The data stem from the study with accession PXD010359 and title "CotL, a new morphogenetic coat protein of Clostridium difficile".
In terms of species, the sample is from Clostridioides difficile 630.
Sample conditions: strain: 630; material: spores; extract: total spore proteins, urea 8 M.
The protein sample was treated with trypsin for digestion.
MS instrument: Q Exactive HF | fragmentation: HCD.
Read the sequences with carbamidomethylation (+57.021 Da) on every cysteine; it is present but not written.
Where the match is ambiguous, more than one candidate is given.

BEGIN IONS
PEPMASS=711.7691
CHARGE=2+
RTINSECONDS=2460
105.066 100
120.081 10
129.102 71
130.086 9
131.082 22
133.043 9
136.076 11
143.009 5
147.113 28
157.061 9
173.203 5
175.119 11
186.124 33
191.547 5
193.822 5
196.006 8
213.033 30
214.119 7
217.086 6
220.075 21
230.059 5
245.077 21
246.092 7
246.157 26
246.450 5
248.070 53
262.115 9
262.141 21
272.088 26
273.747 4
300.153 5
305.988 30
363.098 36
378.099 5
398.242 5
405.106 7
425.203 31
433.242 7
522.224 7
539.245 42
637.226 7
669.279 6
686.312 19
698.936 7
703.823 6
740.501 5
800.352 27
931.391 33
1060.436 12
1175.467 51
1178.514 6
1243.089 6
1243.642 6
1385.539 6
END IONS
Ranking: {"SCDEMNFNYDK": "99%"}
Mods: only the fixed ones
Chemical formula: C58H83N15O23S2
Calculated mass: 1421.5228 Da
Bonds covered: 9 of 10
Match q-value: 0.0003
Protein: Peroxiredoxin (cotE, Q18BV5)
Protein positions: 297-307
Taxon: Clostridioides difficile
Precursor neutral mass: 1421.524 Da
Annotated peaks:
| m/z | ion |
|---|---|
| 120.081 | imm F |
| 129.102 | y1-H2O |
| 130.086 | y1-NH3 |
| 133.043 | imm C(cam) |
| 136.076 | imm Y |
| 147.113 | y1 |
| 220.075 | a2 |
| 230.059 | b2-H2O |
| 245.077 | DE internal |
| 246.092 | MN internal |
| 248.070 | b2 |
| 262.141 | y2 |
| 363.098 | b3 |
| 405.106 | CDE internal |
| 425.203 | y3 |
| 522.224 | y4-NH3 |
| 539.245 | y4 |
| 669.279 | y5-NH3 |
| 686.312 | y5 |
| 800.352 | y6 |
| 931.391 | y7 |
| 1060.436 | y8 |
| 1175.467 | y9 |